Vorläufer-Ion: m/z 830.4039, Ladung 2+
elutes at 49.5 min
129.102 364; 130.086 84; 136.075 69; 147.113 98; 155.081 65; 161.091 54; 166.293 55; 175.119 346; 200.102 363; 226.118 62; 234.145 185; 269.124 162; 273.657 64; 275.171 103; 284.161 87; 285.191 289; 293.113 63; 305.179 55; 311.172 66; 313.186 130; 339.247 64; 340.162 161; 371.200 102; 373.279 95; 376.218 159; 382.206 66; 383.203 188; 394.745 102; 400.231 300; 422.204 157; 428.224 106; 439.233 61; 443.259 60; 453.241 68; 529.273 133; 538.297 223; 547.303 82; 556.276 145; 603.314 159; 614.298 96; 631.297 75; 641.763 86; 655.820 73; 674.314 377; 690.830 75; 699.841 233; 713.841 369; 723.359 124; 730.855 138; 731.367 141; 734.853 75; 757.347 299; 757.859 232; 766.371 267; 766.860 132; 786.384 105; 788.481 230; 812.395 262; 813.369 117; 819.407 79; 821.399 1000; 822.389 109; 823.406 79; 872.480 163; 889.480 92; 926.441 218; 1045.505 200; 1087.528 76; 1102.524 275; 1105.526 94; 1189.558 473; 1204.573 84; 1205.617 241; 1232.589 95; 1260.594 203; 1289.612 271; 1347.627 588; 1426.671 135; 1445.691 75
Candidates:
  AGAISASGPELQGAGHSK + a sodium ion in place of a proton (+21.982 Da) (site open) (0.90)
Taxon: Homo sapiens; Neutral mass: 1658.793 Da
Peak annotations:
129.102	y1-18
130.086	y1-17
147.113	y1
155.081	internal GP
200.102	b3
234.145	y2
285.191	a4
313.186	b4
371.200	y3
382.206	b5-18
428.224	y4
453.241	b6-18
556.276	y6
674.314	y14^2+
713.841	b16^2+
730.855	y15^2+
757.347	b17^2+
757.859	y16-17^2+
766.371	y16^2+
786.384	y17-17^2+
821.399	parent-18^2+
1045.505	y10
1102.524	y11
1189.558	y12
1232.589	b14
1260.594	y13
1289.612	b15
1347.627	y14
1426.671	b16

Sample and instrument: Species listed for the study: Homo sapiens and Mus musculus. Enzymatic digestion was performed using trypsin. Instrument of acquisition: Q Exactive.